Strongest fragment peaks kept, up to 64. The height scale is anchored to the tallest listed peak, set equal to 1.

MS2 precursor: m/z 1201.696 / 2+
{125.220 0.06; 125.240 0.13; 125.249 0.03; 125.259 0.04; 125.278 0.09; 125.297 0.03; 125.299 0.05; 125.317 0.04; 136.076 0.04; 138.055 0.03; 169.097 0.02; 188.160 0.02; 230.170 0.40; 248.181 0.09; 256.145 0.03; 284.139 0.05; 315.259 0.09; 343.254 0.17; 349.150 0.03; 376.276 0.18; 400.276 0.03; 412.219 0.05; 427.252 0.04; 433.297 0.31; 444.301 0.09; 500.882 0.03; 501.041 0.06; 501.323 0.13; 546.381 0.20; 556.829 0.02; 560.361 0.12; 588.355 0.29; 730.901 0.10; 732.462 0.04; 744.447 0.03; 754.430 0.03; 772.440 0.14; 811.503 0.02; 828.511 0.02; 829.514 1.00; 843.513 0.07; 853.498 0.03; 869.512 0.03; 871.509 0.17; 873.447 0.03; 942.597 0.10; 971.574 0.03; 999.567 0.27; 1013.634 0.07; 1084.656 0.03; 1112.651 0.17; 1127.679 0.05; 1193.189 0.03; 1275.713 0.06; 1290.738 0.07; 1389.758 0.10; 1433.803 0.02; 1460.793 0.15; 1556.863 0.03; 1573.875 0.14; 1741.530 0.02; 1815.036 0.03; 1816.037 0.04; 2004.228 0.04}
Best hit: [TMT6plex]-LTGSPSVQIYNALPWLGK[TMT6plex] - firm
Elemental formula: C107[13C]8H182N24[15N]2O29; Share of listed intensity explained: 82%; Protein match: Cytochrome P450 2K1-like (LOC115556605, A0A8C5ABK8); Location: 221-238; Species: Gadus morhua
Peak assignments: 376.28 y1 | 433.30 y2 | 546.38 y3 | 732.46 y4 | 829.51 y5 | 942.60 y6 | 1013.63 y7 | 1127.68 y8 | 1290.74 y9 | 1815.04 y14 | 343.25 b1 | 444.30 b2 | 501.32 b3 | 588.36 b4 | 772.44 b6 | 871.51 b7 | 999.57 b8 | 1112.65 b9 | 1275.71 b10 | 1389.76 b11 | 1460.79 b12 | 1573.88 b13 | 754.43 b6-H2O | 853.50 b7-H2O | 1556.86 b13-NH3 | 315.26 a1 | 560.36 a4 | 744.45 a6 | 843.51 a7 | 971.57 a8 | 1084.66 a9 | 1193.19 parent-NH3²⁺ | 256.15 int. PW-CO | 284.14 int. PW | 349.15 int. YNA | 412.22 int. PSVQ | 136.08 Imm-Y | 230.17 whole tag | 1816.04 y14+i

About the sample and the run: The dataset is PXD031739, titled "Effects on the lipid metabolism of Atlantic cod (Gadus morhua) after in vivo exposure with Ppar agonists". Material from Gadus morhua was analysed. Recorded for this sample: material: liver. The digesting enzyme was trypsin. Which instrument and fragmentation? Q Exactive and HCD.